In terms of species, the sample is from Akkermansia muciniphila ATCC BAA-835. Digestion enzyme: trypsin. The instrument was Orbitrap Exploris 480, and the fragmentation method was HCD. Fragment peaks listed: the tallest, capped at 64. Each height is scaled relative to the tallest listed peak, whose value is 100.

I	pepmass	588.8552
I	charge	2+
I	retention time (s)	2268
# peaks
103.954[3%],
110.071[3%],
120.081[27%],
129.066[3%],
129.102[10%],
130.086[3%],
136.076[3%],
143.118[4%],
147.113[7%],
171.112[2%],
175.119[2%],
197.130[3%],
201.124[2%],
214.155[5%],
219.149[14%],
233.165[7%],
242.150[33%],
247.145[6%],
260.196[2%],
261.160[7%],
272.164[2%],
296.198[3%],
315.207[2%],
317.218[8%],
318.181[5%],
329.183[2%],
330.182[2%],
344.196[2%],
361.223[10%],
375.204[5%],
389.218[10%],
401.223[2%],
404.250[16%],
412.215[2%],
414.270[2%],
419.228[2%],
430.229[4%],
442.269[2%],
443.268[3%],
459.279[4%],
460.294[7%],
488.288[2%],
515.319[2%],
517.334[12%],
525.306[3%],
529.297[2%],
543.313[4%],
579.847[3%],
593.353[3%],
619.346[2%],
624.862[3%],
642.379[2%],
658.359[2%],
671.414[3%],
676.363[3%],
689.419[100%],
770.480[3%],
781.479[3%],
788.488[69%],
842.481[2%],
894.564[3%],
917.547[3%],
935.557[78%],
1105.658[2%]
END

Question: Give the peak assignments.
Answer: 147.113 = y_1 +K, 260.196 = y_2 +I, 317.218 = y_3 +G, 404.250 = y_4 +S, 517.334 = y_5 +L, 689.419 = y_7 +TA, 788.488 = y_8 +V, 935.557 = y_9 +F, 1105.658 = y_11 +GI, 129.066 = b_2 +AG, 242.150 = b_3 +I, 389.218 = b_4 +F, 488.288 = b_5 +V, 129.102 = y_1-H2O, 130.086 = y_1-NH3, 671.414 = y_7-H2O, 770.480 = y_8-H2O, 917.547 = y_9-H2O, 459.279 = y_9-H2O++, 842.481 = b_9-H2O, 214.155 = a_3, 361.223 = a_4, 460.294 = a_5, 579.847 = precursor-H2O++, 143.118 = GI-CO internal, 171.112 = GI internal, 201.124 = VT internal, 219.149 = FV-CO internal, 233.165 = IF-CO internal, 247.145 = FV internal, 261.160 = IF internal, 318.181 = GIF internal, 329.183 = ALSG internal, 419.228 = FVTA internal, 120.081 = immonium F

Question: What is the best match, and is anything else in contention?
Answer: AGIFVTALSGIK (confidence 99%)

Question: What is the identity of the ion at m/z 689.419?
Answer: Peak m/z 689.419 -> y_7: the last 7 residues (TALSGIK), charge 1+.

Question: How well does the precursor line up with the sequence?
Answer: The calculated m/z equals 588.8530; accordingly, the error equals +3.8 ppm.

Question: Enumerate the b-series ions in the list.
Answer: b2, b3, b4 and b5.